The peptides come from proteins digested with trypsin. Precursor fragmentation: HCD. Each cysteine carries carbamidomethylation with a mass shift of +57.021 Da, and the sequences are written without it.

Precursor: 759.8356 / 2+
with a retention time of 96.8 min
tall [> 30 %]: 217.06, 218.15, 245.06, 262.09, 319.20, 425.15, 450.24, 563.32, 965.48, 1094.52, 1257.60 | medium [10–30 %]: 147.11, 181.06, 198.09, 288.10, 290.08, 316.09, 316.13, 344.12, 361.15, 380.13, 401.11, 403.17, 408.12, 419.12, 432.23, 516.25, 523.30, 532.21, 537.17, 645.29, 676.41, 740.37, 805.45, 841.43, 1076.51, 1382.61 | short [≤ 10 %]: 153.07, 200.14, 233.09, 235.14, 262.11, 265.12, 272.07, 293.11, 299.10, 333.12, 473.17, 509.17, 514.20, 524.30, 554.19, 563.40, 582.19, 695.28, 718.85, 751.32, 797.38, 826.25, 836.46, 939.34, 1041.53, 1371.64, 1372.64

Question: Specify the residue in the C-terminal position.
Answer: The residue is lysine (K).

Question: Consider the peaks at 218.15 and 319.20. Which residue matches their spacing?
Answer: Measured gap 101.05 versus residue mass 101.05: a match to threonine (T).

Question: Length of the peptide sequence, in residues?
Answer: Residue count: 12.

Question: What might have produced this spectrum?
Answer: {"M(+15.99)NYECEILMTAK": "99%"}

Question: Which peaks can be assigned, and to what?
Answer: 147.11 = y1; 198.09 = b2-CH4SO; 200.14 = y2-H2O; 218.15 = y2; 233.09 = MT internal; 245.06 = b2-NH3; 262.09 = b2; 265.12 = YE-CO internal; 272.07 = EC-H2O internal; 290.08 = EC internal; 293.11 = YE internal; 319.20 = y3; 361.15 = b3-CH4SO; 401.11 = ECE-H2O internal; 403.17 = CEI internal; 408.12 = b3-NH3; 419.12 = ECE internal; 425.15 = b3; 432.23 = y4-H2O; 450.24 = y4; 516.25 = CEIL internal; 532.21 = ECEI internal; 537.17 = b4-NH3; 554.19 = b4; 563.32 = y5; 676.41 = y6; 751.32 = precursor-NH3++; 805.45 = y7; 965.48 = y8; 1076.51 = y9-H2O; 1094.52 = y9; 1257.60 = y10; 1371.64 = y11

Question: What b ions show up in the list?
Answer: b2, b3 and b4.